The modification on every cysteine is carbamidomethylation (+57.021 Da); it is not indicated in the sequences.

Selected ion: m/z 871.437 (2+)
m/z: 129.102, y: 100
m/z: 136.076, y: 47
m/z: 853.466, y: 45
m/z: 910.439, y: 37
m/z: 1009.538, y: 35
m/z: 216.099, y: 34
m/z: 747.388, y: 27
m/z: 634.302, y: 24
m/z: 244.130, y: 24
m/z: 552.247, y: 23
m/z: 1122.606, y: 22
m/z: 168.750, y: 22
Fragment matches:
129.102 y1-H2O
136.076 immonium Y
244.130 b2
634.302 y5
747.388 y6
910.439 y7
1009.538 y8
1122.606 y9
Hits:
1. KDFNDLVYLTQEEK (90%)
Theoretical neutral mass: 1740.8570 Da | Precursor neutral mass: 1740.859 Da | Stretches of unproven order: K1-D2, F3-D5, T10-K14

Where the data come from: Cleavage enzyme: trypsin. MS instrument: Orbitrap Fusion. Charge deconvolution was applied to those fragments whose charge was readable.